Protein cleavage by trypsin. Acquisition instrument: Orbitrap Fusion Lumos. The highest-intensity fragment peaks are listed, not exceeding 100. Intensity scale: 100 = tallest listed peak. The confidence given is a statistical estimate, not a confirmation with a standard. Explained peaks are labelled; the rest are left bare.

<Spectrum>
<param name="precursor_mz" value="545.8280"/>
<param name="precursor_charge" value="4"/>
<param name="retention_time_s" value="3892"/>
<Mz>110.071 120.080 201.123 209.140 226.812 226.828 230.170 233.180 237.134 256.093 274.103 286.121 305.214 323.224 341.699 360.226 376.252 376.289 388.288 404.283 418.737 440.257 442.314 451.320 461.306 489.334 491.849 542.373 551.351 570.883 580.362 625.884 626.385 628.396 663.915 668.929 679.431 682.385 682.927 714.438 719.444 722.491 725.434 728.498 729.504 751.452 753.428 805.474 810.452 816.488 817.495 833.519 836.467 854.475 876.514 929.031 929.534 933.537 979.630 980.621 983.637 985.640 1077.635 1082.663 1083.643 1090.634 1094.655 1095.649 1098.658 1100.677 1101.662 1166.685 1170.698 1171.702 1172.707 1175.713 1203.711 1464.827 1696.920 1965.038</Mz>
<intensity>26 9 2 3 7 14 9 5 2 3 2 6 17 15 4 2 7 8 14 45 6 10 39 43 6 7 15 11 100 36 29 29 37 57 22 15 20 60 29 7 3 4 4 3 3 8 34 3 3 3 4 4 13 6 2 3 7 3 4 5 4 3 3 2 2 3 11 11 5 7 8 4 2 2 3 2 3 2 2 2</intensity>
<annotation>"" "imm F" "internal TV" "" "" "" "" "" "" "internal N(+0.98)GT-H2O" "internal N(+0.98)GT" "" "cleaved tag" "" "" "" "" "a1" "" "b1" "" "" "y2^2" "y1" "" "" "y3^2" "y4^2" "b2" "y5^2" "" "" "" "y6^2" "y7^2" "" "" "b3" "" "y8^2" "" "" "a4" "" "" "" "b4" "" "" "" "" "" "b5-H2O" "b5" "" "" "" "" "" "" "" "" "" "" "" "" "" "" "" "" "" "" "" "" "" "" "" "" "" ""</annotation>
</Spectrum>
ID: (+304.21)-VFMATAN(+0.98)GTVK(+304.21)K(+304.21)
Probability: 99%
Also possible: none in contention
Modifications: a TMTpro tag on the N-terminus, deamidation on N7, a TMTpro tag on K11 and a TMTpro tag on K12 | Monoisotopic mass: 2179.2856 Da | Precursor error: -1.3 ppm | Precursor neutral mass: 2179.283 Da